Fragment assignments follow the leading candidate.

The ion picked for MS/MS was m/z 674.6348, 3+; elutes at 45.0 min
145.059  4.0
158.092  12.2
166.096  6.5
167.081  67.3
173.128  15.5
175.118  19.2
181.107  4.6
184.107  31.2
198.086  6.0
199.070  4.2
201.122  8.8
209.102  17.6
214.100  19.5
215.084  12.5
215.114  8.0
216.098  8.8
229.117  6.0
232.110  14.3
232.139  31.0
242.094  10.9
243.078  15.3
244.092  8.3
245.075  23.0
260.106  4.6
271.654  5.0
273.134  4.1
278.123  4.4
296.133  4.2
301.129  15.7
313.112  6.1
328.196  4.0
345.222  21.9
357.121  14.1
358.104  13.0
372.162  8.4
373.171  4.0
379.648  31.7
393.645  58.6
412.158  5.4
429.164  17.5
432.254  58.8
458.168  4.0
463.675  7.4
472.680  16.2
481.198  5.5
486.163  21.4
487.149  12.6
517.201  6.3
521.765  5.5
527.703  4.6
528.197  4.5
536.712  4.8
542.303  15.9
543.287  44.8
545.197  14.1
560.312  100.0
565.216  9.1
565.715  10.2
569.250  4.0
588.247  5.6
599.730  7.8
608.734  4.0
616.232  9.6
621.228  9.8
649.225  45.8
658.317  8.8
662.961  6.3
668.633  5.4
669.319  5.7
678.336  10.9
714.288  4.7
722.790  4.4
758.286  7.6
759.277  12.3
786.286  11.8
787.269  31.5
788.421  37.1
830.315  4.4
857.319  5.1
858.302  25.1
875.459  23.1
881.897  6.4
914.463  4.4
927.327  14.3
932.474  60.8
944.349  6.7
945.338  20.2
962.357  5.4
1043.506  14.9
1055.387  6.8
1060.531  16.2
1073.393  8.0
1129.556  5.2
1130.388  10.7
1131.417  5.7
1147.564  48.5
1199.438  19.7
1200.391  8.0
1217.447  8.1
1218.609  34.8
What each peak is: 175.118 is y1; 232.139 is y2; 345.222 is y3; 432.254 is y4; 560.312 is y5; 788.421 is y7; 875.459 is y8; 932.474 is y9; 1060.531 is y10; 1147.564 is y11; 1218.609 is y12; 678.336 is y13++; 881.897 is y16++; 260.106 is b2; 962.357 is b8; 158.092 is y1-NH3; 215.114 is y2-NH3; 328.196 is y3-NH3; 542.303 is y5-H2O; 543.287 is y5-NH3; 271.654 is y5-H2O++; 658.317 is y6-NH3; 914.463 is y9-H2O; 1043.506 is y10-NH3; 521.765 is y10-H2O++; 1129.556 is y11-H2O; 242.094 is b2-H2O; 243.078 is b2-NH3; 357.121 is b3-H2O; 358.104 is b3-NH3; 486.163 is b4-H2O; 487.149 is b4-NH3; 649.225 is b5-H2O; 786.286 is b6-H2O; 787.269 is b6-NH3; 393.645 is b6-H2O++; 857.319 is b7-H2O; 858.302 is b7-NH3; 429.164 is b7-H2O++; 944.349 is b8-H2O; 945.338 is b8-NH3; 472.680 is b8-H2O++; 1073.393 is b9-NH3; 536.712 is b9-H2O++; 565.216 is b10-H2O++; 565.715 is b10-NH3++; 1217.447 is b11-NH3; 608.734 is b11-H2O++; 722.790 is b13-H2O++; 232.110 is a2; 668.633 is p-H2O+++; 145.059 is internal-GS; 173.128 is internal-SL-CO; 181.107 is internal-HA-CO; 198.086 is internal-SQ-H2O; 201.122 is internal-SL; 209.102 is internal-HA; 216.098 is internal-SQ; 229.117 is internal-LD; 244.092 is internal-DQ; 245.075 is internal-DE; 273.134 is internal-YH-CO; 278.123 is internal-HAS-H2O; 296.133 is internal-HAS; 301.129 is internal-YH; 372.162 is internal-YHA; 373.171 is internal-GSLD; 545.197 is internal-DEYH
Sequence: QMDEYHASQGSLDQSLGR
How sure: near certain
Close rivals: none close
Error: -4.1 ppm
Intensity explained: 76%
Protein's organism: Nitrospira moscoviensis
Observed mass: 2020.883 Da

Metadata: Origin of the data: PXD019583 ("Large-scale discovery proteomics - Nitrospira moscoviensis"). Species: Nitrospira moscoviensis. Sample conditions: run type: fraction series; strain: M-1; genome: NZ_CP011801.1; material: cells; medium: NOB mineral salts medium with nitrite; setting: membrane bioreactor, steady state; extract: soluble protein fraction, high pH reversed-phase fractionated; fraction: high pH fraction 3. Cleavage enzyme: trypsin. Note that the instrument was Q Exactive.